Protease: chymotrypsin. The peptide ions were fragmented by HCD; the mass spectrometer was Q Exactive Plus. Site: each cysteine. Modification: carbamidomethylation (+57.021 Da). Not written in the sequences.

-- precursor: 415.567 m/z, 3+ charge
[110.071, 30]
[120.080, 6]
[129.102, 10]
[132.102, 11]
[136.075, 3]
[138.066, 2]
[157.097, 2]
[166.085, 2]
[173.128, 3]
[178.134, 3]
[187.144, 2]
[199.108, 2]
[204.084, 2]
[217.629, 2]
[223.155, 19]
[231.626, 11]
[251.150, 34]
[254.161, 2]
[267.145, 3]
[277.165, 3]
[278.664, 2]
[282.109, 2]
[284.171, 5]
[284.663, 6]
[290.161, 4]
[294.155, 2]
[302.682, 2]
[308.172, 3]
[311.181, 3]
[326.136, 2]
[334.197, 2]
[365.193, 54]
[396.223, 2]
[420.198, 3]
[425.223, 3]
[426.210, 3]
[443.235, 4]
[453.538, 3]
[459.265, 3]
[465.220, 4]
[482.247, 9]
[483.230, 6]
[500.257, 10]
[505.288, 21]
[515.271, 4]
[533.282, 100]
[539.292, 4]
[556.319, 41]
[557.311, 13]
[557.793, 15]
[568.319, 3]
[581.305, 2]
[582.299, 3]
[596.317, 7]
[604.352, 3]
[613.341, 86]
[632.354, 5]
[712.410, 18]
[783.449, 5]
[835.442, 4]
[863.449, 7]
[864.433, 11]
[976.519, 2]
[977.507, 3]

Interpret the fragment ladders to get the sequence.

The uncharged mass of the precursor at m/z 415.567 (3+) is 1243.679 Da.

Start at 19.018 (water plus a proton) and follow the y series from the C-terminus:
y1 132.102: +113.084 = L/I
y ion 459.265: +327.163 = a gap of unknown composition
y ion 556.319: +97.054 = P
y ion 613.341: +57.022 = G
y ion 712.410: +99.069 = V
y ion 783.449: +71.039 = A
Going from the last y ion to the whole peptide (MH+): 461.24 = a gap of unknown composition

The b ions, taken from the N-terminus, build up from a proton (1.007):
b2 251.150: +250.143 = a gap that fits H + L/I (order open)
b3 308.172: +57.022 = G
b4 365.193: +57.021 = G
b6 533.282: +168.089 = a gap that fits A + P (order open)
b7 632.354: +99.072 = V

b 365.193 plus y 783.449 differs from the neutral mass plus two protons by 97.05 = P

The steps fix {250.143}GGPAVGP{327.163}L, where a mass stands for residues that they leave open. L is written for L/I.

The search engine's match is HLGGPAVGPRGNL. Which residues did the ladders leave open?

- HL: calculated 250.143, observed 250.143
- RGN: calculated 327.166, observed 327.163
Total: 1243.679 Da calculated, 1243.679 Da from the precursor.

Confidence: 0.99
Marked peaks:
132.102  y1
459.265  y4
556.319  y5
278.664  y5^2+
613.341  y6
712.410  y7
783.449  y8
251.150  b2
308.172  b3
365.193  b4
231.626  b5^2+
533.282  b6
267.145  b6^2+
632.354  b7
539.292  y5-NH3
596.317  y6-NH3
977.507  y11-NH3
290.161  b3-H2O
515.271  b6-H2O
223.155  a2
505.288  a6
604.352  a7
129.102  internal VG-CO
157.097  internal VG
254.161  internal PR
311.181  internal GPR
425.223  internal PRGN
110.071  immonium H